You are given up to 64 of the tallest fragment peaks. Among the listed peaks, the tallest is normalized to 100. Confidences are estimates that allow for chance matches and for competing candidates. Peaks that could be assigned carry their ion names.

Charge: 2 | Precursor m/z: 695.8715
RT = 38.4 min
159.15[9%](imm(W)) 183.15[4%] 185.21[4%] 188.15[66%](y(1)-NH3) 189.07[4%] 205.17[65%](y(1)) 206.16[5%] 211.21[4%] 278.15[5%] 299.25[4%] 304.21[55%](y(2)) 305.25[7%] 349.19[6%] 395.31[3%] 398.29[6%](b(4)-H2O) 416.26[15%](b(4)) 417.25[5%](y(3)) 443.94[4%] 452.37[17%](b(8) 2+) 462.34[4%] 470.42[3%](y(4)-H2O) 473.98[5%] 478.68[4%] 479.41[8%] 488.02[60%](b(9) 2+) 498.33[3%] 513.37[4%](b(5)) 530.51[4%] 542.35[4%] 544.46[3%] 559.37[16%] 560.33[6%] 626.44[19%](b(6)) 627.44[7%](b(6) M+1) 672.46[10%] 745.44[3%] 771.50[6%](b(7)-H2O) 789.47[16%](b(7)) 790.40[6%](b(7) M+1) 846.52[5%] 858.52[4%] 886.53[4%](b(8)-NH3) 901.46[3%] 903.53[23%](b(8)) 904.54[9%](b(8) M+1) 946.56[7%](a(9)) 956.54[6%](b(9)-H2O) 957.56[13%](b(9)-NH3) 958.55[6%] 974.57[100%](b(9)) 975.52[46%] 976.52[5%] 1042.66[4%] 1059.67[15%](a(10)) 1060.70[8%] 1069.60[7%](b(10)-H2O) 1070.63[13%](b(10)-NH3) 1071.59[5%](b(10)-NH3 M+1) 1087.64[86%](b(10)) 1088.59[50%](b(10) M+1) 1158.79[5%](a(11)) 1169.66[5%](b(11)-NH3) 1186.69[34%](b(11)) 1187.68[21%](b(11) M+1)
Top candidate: KTGEPIYNAIVW (0.99)
Modifications: none
Theoretical neutral mass: 1389.7293 Da
Matched intensity: 79%
Bond coverage: 8 of 11
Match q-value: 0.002
Measured neutral mass: 1389.728 Da
Peptide ends: one end was not made by the enzyme

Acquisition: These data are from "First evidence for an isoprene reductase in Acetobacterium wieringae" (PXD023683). The sample: organism: enrichment culture (Acetobacterium wieringae and Comamonas sp.); material: cells; medium: H2/bicarbonate minimal medium; treatment: isoprene; time: 10 days. Proteins were subjected to digestion with trypsin. Fragmentation by HCD; spectra measured on Orbitrap Fusion Lumos. The fragment scans are low resolution (about ±0.5 m/z).